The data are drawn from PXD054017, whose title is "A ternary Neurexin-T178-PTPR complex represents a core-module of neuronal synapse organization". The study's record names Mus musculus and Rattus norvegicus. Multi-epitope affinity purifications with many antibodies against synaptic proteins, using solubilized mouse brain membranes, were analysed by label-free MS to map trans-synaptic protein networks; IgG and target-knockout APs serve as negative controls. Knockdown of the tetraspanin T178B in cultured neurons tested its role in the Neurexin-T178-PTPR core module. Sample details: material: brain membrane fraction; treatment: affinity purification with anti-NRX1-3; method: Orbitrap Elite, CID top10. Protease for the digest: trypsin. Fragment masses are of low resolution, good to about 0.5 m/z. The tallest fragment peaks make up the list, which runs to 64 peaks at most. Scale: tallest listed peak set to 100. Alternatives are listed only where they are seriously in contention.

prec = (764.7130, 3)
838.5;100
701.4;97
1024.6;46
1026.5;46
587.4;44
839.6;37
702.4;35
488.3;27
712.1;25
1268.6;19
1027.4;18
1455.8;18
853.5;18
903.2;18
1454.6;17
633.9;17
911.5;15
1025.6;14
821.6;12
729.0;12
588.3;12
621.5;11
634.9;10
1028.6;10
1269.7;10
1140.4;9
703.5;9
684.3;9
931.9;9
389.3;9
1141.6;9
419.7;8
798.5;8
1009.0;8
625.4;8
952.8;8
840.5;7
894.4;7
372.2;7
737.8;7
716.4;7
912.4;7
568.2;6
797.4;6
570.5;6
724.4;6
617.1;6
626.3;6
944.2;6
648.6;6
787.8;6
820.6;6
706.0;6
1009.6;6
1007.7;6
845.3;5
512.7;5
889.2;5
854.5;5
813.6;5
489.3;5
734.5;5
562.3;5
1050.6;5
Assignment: (+57.02)-GNSDRPLNDNQWHNVVITR (confidence 50%); alternatively GNSD(+57.02)RPLNDNQWHNVVITR (confidence 20%); alternatively none of these (confidence 30%)
Same sequence; the site is what is uncertain.
Measured neutral mass: 2291.117 Da
Fragment annotation, taking the likeliest candidate:
| m/z | ion |
|---|---|
| 389.3 | y3 |
| 488.3 | y4 |
| 587.4 | y5 |
| 701.4 | y6 |
| 838.5 | y7 |
| 419.7 | y7(2+) |
| 1024.6 | y8 |
| 633.9 | y10(2+) |
| 931.9 | y15(2+) |
| 621.5 | y15(3+) |
| 684.3 | b6 |
| 797.4 | b7 |
| 911.5 | b8 |
| 1026.5 | b9 |
| 1140.4 | b10 |
| 1268.6 | b11 |
| 1454.6 | b12 |
| 903.2 | b15(2+) |
| 1009.0 | b17(2+) |
| 372.2 | y3-NH3 |
| 821.6 | y7-NH3 |
| 1050.6 | b18-H2O(2+) |
| 853.5 | y14(2+) or b14(2+) |
| 489.3 | y4 iso1 |
| 588.3 | y5 iso1 |
| 702.4 | y6 iso1 |
| 839.6 | y7 iso1 |
| 912.4 | b8 iso1 |
| 1025.6 | y8 iso1 |
| 1027.4 | b9 iso1 |
| 1269.7 | b11 iso1 |
| 1455.8 | b12 iso1 |